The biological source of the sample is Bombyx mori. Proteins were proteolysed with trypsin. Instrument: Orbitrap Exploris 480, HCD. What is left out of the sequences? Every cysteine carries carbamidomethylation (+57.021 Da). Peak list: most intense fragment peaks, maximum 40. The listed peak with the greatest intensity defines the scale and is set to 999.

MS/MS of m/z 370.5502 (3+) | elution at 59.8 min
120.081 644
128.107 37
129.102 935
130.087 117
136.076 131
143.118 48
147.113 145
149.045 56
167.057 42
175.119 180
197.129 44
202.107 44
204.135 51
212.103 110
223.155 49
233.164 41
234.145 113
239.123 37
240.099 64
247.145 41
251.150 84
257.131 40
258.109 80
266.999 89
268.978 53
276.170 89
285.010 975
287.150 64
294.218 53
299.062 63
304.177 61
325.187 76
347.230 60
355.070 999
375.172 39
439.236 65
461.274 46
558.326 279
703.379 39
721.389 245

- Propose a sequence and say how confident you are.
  {"IFKYPNLSK": "confident"}

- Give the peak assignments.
    129.10 y(1)-H2O
  120.08 Imm-F
  558.33 y(5)
  721.39 y(6)
  147.11 y(1)
  136.08 Imm-Y
  130.09 y(1)-NH3
  234.15 y(2)
  325.19 b(5)²⁺
  439.24 internal FKY
  347.23 y(3)
  461.27 y(4)
  233.16 a(2)
  703.38 y(6)-H2O

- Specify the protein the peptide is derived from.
  Carboxylic ester hydrolase (Bmcce-7, E1CGA6), residues 462 to 470.

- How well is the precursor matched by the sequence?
  Referenced to the computed m/z of 370.5500, the error is +0.6 ppm.

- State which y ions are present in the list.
  y1, y2, y3, y4, y5 and y6.